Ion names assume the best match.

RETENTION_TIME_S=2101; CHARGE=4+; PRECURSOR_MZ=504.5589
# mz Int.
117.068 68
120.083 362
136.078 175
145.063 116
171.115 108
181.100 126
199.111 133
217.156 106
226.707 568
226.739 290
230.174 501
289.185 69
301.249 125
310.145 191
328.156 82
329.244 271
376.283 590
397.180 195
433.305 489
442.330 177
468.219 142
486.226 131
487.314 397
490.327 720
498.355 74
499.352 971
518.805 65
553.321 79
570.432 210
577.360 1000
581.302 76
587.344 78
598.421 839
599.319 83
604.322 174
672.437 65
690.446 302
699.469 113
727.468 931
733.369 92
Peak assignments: 376.283 y1 +K[TMT6plex], 433.305 y2 +G, 217.156 y2^2, 490.327 y3 +G, 577.360 y4 +S, 289.185 y4^2, 690.446 y5 +L, 329.244 b1 +[TMT6plex]-V, 442.330 b2 +I, 499.352 b3 +G, 598.421 b4 +V, 727.468 b5 +E, 672.437 y5-H2O, 587.344 y10-H2O^2, 301.249 a1, 570.432 a4, 699.469 a5, 117.068 int. SG-CO, 145.063 int. SG, 171.115 int. IG, 181.100 int. PT-H2O, 199.111 int. PT, 310.145 int. EPT-H2O, 328.156 int. EPT, 486.226 int. PTESA, 599.319 int. PTESAI, 230.174 whole tag
Sequence: [TMT6plex]-VIGVEPTESAILSGGK[TMT6plex]
Reliability: very strong, 99%
Mods: a TMT 6/10/11-plex tag on the N-terminus and a TMT 6/10/11-plex tag on K16
Calculated monoisotopic mass: 2014.1716 Da
Precursor error: +17.3 ppm
Intensity explained: 76%
Bonds covered: 10 of 15
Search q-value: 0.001
Protein: Cysteine synthase, chloroplastic/chromoplastic (OASB, P47999)
Protein's organism: Arabidopsis thaliana
Neutral mass: 2014.206 Da

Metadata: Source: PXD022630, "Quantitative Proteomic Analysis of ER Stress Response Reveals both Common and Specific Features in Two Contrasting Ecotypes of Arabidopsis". Taxonomy: Arabidopsis thaliana. Recorded for this sample: material: whole seedlings. Enzymatic digestion was performed using trypsin. Instrument and fragmentation method: Q Exactive, HCD.